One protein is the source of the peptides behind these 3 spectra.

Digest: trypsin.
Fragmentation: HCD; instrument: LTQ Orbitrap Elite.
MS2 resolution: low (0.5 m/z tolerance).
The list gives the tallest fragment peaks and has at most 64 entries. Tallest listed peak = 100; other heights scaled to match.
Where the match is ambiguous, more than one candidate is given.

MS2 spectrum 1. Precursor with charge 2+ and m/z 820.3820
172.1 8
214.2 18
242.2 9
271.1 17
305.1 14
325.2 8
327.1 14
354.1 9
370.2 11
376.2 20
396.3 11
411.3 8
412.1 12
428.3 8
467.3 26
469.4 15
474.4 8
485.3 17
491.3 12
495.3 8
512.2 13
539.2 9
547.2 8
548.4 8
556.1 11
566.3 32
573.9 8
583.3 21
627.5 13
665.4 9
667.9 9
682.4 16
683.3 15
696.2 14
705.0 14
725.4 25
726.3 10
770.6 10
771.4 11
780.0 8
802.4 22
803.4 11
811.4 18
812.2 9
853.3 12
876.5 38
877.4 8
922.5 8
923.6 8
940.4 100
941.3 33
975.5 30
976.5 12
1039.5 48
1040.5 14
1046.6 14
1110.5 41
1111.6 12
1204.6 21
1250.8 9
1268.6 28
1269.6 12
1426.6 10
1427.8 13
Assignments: 214.2 -> b2; 271.1 -> b3; 305.1 -> y3; 354.1 -> b4-18; 376.2 -> y4; 411.3 -> b5-18; 474.4 -> y5-17; 491.3 -> y5; 512.2 -> b6-18; 583.3 -> b7-18; 682.4 -> b8-18; 725.4 -> y7; 726.3 -> y7+i; 811.4 -> precursor-18^2; 853.3 -> y8; 922.5 -> y9-18; 940.4 -> y9; 941.3 -> y9+i; 1039.5 -> y10; 1040.5 -> y10+i; 1110.5 -> y11; 1111.6 -> y11+i; 1268.6 -> y13; 1269.6 -> y13+i; 1426.6 -> y15
Shortlist:
1. VNGTGTAVSQSM[Oxidation]DAGTK, 0.99

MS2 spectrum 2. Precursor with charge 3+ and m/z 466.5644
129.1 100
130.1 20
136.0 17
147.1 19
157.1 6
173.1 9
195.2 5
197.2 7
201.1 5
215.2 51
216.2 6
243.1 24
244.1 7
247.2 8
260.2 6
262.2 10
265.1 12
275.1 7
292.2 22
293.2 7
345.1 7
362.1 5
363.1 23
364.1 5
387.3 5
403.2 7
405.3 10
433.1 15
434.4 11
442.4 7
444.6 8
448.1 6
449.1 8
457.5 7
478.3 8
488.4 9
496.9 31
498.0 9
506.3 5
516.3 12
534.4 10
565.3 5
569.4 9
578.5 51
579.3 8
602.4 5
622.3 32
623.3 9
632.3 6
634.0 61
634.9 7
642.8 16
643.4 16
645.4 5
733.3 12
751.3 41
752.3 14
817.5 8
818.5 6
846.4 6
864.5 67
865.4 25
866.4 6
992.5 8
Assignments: 129.1 -> y1-18; 136.0 -> Y immonium; 147.1 -> y1; 215.2 -> a2; 243.1 -> b2; 262.2 -> y2; 363.1 -> y3; 364.1 -> y3+i; 433.1 -> y8^2; 478.3 -> y4; 496.9 -> y9^2; 506.3 -> a4; 516.3 -> b4-18; 534.4 -> b4; 565.3 -> y5; 578.5 -> y10^2; 622.3 -> y6; 623.3 -> y6+i; 634.0 -> y11-18^2; 642.8 -> y11^2; 733.3 -> y7-18; 751.3 -> y7; 752.3 -> y7+i; 846.4 -> y8-18; 864.5 -> y8; 865.4 -> y8+i; 992.5 -> y9
Shortlist:
1. LEYKIEGSDTDK, 0.99

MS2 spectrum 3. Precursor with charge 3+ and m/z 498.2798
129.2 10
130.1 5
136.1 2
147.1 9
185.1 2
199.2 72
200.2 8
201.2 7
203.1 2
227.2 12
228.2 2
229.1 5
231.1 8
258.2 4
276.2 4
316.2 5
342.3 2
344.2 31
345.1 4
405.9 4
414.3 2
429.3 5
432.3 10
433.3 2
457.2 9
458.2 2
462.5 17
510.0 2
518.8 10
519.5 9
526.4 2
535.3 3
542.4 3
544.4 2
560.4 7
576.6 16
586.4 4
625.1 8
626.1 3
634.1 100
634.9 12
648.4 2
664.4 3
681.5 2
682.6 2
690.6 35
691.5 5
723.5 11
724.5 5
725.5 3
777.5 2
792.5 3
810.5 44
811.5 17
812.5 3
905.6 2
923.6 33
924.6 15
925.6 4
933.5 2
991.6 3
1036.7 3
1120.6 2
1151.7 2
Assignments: 129.2 -> y1-18; 136.1 -> Y immonium; 147.1 -> y1; 199.2 -> a2; 227.2 -> b2; 258.2 -> y2-18; 276.2 -> y2; 342.3 -> b3; 405.9 -> y7^2; 414.3 -> y4-18; 429.3 -> a4; 432.3 -> y4; 433.3 -> y4+i; 457.2 -> b4; 458.2 -> b4+i; 462.5 -> y8^2; 518.8 -> y9^2; 560.4 -> y5; 576.6 -> y10^2; 634.1 -> y11^2; 690.6 -> y12^2; 723.5 -> y6; 724.5 -> y6+i; 792.5 -> y7-18; 810.5 -> y7; 811.5 -> y7+i; 923.6 -> y8; 924.6 -> y8+i; 933.5 -> b8; 1036.7 -> y9; 1151.7 -> y10
Shortlist:
1. LIDDILSYKGVEK, 0.99

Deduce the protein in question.
Penicillin-binding protein transpeptidase (Ccel_0478, B8I6G8, Ruminiclostridium cellulolyticum).

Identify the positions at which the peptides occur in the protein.
LIDDILSYKGVEK (582-594), LEYKIEGSDTDK (630-641), VNGTGTAVSQSMDAGTK (701-717).

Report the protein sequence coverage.
They cover 42 of 734 residues (6%).